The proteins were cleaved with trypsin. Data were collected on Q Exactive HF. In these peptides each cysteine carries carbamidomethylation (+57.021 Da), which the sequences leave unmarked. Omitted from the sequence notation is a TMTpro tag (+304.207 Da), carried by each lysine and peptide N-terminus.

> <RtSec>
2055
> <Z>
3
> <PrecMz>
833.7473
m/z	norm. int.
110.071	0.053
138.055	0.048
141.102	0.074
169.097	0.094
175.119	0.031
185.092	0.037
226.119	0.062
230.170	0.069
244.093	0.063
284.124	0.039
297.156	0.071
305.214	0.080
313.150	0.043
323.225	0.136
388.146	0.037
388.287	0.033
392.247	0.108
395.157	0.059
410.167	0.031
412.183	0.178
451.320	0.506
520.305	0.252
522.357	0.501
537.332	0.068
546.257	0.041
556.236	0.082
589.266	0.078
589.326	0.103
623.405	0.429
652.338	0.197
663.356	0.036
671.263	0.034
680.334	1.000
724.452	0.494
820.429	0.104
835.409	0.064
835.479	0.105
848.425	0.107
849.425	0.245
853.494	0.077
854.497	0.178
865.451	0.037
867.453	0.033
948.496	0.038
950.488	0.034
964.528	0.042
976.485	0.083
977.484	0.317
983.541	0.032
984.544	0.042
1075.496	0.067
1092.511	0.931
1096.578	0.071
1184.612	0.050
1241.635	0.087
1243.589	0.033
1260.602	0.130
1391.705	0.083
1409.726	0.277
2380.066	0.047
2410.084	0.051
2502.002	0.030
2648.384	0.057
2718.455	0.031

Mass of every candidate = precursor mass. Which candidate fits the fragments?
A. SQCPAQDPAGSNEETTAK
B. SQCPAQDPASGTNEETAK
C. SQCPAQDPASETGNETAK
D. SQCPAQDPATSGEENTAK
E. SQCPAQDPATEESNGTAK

A.

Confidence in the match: 99%
Fragment ions: y1 451.320 | y2 522.357 | y3 623.405 | y4 724.452 | y5 853.494 | y7 1096.578 | b1 392.247 | b2 520.305 | b3 680.334 | b5 848.425 | b6 976.485 | y5-H2O 835.479 | y6-H2O 964.528 | y11-NH3 1391.705 | a3 652.338 | a5 820.429 | internal PA-CO 141.102 | internal PA 169.097 | internal PAG 226.119 | internal QD 244.093 | internal DPA 284.124 | internal PAQ 297.156 | internal PAGS 313.150 | internal GSNE 388.146 | internal PAQD 412.183 | internal PAGSNE 556.236 | cleaved tag 305.214